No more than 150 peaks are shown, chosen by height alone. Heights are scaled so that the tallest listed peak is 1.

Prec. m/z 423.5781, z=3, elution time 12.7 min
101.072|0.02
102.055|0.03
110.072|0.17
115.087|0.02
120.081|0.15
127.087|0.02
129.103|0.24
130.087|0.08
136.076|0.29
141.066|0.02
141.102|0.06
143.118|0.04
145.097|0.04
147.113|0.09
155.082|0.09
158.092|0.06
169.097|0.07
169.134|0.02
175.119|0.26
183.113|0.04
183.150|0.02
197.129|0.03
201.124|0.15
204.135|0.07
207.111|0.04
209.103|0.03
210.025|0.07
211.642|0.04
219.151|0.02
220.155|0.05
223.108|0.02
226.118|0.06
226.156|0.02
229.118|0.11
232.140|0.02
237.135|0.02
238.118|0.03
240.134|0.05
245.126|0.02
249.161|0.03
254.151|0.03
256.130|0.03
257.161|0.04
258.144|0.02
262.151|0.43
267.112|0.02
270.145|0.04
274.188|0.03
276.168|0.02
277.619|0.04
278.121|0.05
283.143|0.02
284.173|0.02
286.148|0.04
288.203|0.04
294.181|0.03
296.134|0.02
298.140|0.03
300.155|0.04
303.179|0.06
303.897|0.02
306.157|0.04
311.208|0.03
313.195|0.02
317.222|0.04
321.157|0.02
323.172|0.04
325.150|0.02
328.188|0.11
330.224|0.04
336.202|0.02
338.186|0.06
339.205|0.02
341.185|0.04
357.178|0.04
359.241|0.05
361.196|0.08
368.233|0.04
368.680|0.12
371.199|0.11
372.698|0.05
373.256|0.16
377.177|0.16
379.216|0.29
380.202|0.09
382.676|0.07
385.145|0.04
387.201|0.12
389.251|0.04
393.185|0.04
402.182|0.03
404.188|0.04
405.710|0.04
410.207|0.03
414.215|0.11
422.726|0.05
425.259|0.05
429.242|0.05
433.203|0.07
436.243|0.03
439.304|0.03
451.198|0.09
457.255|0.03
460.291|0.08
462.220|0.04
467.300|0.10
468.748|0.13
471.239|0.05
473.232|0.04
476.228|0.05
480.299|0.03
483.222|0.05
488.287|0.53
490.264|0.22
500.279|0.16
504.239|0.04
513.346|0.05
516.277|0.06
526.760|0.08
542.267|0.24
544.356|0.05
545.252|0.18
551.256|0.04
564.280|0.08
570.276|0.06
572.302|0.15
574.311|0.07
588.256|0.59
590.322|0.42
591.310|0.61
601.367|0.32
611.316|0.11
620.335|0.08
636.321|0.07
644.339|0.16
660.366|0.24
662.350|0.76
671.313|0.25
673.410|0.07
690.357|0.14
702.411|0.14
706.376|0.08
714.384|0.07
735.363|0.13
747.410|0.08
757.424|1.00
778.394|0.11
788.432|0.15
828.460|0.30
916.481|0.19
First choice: IVDLAPAEANKK
Assignment confidence: secure, 99%
Mods: none
Elemental formula: C56H97N15O18
Cleavages seen: 7 of 11
Measured neutral mass: 1267.712 Da
Order not fixed by the main ion series: I1-D3, A7-E8, N10-K11
Annotation: 757.424 = y7+, 828.460 = y8+, 379.216 = y7++, 129.103 = y1-H2O+, 660.366 = y6+, 572.302 = y5-NH3+, 328.188 = b3+, 147.113 = y1+, 460.291 = y4+, 130.087 = y1-NH3+, 389.251 = y3+, 102.055 = Imm-E

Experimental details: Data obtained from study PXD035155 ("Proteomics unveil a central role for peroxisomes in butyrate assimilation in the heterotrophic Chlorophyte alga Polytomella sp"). Sample source (organism): Polytomella sp. SAG 198.80. Sample conditions: strain: SAG 198.80; material: cells; medium: HAP medium with acetate (1 gC/L); time: exponential growth phase. Proteolysis was carried out with trypsin. Data acquired on Q Exactive HF.